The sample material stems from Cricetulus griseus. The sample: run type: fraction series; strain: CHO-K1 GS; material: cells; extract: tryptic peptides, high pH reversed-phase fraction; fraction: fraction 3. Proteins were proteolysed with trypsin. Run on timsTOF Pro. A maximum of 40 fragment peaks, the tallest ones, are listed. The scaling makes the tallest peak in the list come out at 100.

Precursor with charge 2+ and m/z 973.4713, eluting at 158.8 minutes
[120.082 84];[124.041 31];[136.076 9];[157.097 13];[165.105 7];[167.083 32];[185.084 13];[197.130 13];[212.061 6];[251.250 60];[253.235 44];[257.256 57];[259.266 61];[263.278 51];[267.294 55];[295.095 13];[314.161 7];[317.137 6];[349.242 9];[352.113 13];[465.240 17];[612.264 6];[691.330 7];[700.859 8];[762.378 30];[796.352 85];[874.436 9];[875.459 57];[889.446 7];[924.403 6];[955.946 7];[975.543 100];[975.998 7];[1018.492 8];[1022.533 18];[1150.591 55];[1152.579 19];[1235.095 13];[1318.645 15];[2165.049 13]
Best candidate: [+304.2071]-C[+57.0215]PEALFQPSFLGM[+15.9949]E
ID confidence: 0.99
Mods: a TMTpro tag on the N-terminus, carbamidomethylation on C1 and oxidation on M13
Monoisotopic mass: 1944.9286 Da
Error: -0.3 ppm
Cleavage: one end was not made by the enzyme
Fragment ions:
[120.082 84] imm F;[124.041 31] unassigned;[136.076 9] unassigned;[157.097 13] unassigned;[165.105 7] unassigned;[167.083 32] unassigned;[185.084 13] unassigned;[197.130 13] unassigned;[212.061 6] unassigned;[251.250 60] unassigned;[253.235 44] unassigned;[257.256 57] unassigned;[259.266 61] unassigned;[263.278 51] unassigned;[267.294 55] unassigned;[295.095 13] y2;[314.161 7] unassigned;[317.137 6] unassigned;[349.242 9] unassigned;[352.113 13] y3;[465.240 17] b1;[612.264 6] y5;[691.330 7] b3;[700.859 8] unassigned;[762.378 30] b4;[796.352 85] y7;[874.436 9] unassigned;[875.459 57] b5;[889.446 7] unassigned;[924.403 6] y8;[955.946 7] unassigned;[975.543 100] unassigned;[975.998 7] unassigned;[1018.492 8] unassigned;[1022.533 18] b6;[1150.591 55] b7;[1152.579 19] unassigned;[1235.095 13] unassigned;[1318.645 15] unassigned;[2165.049 13] unassigned